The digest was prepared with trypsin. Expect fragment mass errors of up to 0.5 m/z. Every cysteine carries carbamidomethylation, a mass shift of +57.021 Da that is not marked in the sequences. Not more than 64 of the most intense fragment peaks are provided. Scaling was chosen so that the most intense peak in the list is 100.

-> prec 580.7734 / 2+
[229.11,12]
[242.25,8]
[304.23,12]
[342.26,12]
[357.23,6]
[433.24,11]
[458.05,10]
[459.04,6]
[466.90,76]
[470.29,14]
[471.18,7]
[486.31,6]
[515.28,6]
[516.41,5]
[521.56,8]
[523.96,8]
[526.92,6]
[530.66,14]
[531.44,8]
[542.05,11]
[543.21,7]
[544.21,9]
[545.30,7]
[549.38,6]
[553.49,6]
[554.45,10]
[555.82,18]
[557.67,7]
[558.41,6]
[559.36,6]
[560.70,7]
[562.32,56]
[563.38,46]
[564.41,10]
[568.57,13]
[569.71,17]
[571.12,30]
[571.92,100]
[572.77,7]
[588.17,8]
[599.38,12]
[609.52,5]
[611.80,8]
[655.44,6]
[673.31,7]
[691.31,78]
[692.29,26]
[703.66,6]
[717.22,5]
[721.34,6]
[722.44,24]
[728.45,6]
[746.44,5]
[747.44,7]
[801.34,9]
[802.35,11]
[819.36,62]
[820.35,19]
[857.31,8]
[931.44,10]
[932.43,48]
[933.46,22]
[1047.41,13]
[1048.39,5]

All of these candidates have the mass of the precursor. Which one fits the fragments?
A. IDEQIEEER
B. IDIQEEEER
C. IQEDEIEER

IDIQEEEER, choice B. A count of matched b and y ions gives 12 for A, 15 for B and 8 for C.

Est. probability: 99%
Fragment ions: [(304.23, "y2 +ER"), (433.24, "y3 +E"), (562.32, "y4 +E"), (691.31, "y5 +E"), (819.36, "y6 +Q"), (932.43, "y7 +I"), (466.90, "y7++"), (1047.41, "y8 +D"), (229.11, "b2 +ID"), (342.26, "b3 +I"), (470.29, "b4 +Q"), (599.38, "b5 +E"), (728.45, "b6 +E"), (857.31, "b7 +E"), (673.31, "y5-H2O"), (801.34, "y6-H2O"), (802.35, "y6-NH3"), (571.92, "precursor-H2O++"), (692.29, "y5 M+1"), (820.35, "y6 M+1"), (933.46, "y7 M+1"), (1048.39, "y8 M+1")]